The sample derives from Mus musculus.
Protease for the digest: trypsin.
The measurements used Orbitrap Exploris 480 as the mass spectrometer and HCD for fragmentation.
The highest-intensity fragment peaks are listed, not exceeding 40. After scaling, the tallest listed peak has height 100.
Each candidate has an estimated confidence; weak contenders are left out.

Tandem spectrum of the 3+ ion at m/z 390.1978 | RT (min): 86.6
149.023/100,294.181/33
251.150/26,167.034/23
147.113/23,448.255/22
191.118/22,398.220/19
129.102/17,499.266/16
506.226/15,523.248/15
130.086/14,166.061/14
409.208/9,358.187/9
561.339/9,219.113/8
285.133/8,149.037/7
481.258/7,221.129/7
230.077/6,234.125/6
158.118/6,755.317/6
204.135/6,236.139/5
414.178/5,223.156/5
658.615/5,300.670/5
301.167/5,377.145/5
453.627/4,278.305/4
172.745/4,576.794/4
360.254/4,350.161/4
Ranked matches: {"IHFTFNDFK": 0.99}
Precursor error: +0.2 ppm; Bonds covered: 7 of 8; Measured neutral mass: 1167.572 Da; Residues the ladder does not order: I1-H2
Peak annotations:
149.023/100 unknown,294.181/33 y2
251.150/26 b2,167.034/23 unknown
147.113/23 y1,448.255/22 unknown
191.118/22 unknown,398.220/19 b3
129.102/17 y1-H2O,499.266/16 b4
506.226/15 y4-NH3,523.248/15 y4
130.086/14 y1-NH3,166.061/14 unknown
409.208/9 y3,358.187/9 unknown
561.339/9 unknown,219.113/8 unknown
285.133/8 unknown,149.037/7 unknown
481.258/7 b4-H2O,221.129/7 unknown
230.077/6 unknown,234.125/6 unknown
158.118/6 unknown,755.317/6 unknown
204.135/6 unknown,236.139/5 unknown
414.178/5 unknown,223.156/5 a2
658.615/5 unknown,300.670/5 unknown
301.167/5 unknown,377.145/5 FND internal
453.627/4 unknown,278.305/4 unknown
172.745/4 unknown,576.794/4 unknown
360.254/4 unknown,350.161/4 unknown